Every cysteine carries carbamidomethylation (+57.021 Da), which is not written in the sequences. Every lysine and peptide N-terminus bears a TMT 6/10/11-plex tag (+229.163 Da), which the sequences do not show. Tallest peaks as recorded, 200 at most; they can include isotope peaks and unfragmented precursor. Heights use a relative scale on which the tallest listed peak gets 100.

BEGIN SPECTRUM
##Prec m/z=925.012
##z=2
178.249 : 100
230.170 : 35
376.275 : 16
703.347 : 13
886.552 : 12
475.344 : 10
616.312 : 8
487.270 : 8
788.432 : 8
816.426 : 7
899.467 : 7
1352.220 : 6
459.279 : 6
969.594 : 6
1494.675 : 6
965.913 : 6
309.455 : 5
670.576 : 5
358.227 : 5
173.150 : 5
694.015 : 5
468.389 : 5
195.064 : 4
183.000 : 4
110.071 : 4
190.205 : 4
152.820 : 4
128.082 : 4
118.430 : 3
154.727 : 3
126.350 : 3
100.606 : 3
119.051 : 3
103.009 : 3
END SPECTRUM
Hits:
  QEESLM[Oxidation]PSQVVK [99%]
Theoretical neutral mass: 1848.0068 Da
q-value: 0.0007
Protein: EH domain-containing protein 1 (EHD1, Q9H4M9)
Residues: 399-410
Organism: Homo sapiens
Observed mass: 1848.009 Da
Residues whose order the peaks leave open: P7-V10
Annotation: 230.170 = tag ion | 358.227 = b1+ | 376.275 = y1+ | 459.279 = a2+ | 475.344 = y2+ | 487.270 = b2+ | 616.312 = b3+ | 703.347 = b4+ | 788.432 = a5+ | 816.426 = b5+ | 886.552 = y6+ | 899.467 = b6-CH4SO+ | 969.594 = y7-CH4SO+

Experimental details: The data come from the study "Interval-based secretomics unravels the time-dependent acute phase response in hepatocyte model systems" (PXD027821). The specimen is from Homo sapiens. Recorded for this sample: material: secretome (cell culture supernatant). Digestion protease: trypsin. The instrument in this experiment was Q Exactive.